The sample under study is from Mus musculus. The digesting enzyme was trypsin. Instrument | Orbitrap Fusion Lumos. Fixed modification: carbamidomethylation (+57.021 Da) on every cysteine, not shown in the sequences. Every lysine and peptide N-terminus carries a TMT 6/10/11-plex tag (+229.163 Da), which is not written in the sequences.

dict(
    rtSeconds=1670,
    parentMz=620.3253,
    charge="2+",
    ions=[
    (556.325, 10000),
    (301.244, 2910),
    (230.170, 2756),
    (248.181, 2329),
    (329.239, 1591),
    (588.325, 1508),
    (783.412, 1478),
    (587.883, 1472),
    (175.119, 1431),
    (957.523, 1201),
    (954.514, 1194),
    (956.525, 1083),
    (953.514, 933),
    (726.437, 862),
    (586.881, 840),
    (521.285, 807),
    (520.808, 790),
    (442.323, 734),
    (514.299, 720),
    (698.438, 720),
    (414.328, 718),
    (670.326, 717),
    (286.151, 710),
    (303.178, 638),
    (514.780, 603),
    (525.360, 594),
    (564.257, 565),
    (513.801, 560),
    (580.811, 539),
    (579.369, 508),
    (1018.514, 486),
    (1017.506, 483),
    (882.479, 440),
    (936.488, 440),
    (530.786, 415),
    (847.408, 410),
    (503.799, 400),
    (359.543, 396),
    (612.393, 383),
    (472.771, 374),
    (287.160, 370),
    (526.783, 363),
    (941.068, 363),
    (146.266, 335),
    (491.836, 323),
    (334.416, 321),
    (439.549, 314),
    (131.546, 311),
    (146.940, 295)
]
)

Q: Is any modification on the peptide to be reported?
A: Modified: yes (oxidation on M3 and oxidation on M6).

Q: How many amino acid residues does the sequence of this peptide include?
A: Its length is 8 residues.

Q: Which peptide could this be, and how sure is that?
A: VLM(+15.99)SNM(+15.99)QR
Est. probability: 99%

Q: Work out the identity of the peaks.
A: 175.12 (y(1)+), 303.18 (y(2)+), 564.26 (y(4)+), 329.24 (b(1)+), 442.32 (b(2)+), 286.15 (y(2)-NH3+), 847.41 (y(7)-CH4SO+), 525.36 (b(3)-CH4SO+), 612.39 (b(4)-CH4SO+), 726.44 (b(5)-CH4SO+), 301.24 (a(1)+), 414.33 (a(2)+), 588.33 (p-CH4SO++), 230.17 (tag ion)

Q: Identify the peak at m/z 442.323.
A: Peak m/z 442.323 -> b(2)+: the first 2 residues (VL), charge 1+.

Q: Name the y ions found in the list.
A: y1, y2 and y4.

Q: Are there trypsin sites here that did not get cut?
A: It has none.

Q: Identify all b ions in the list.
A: b1 and b2.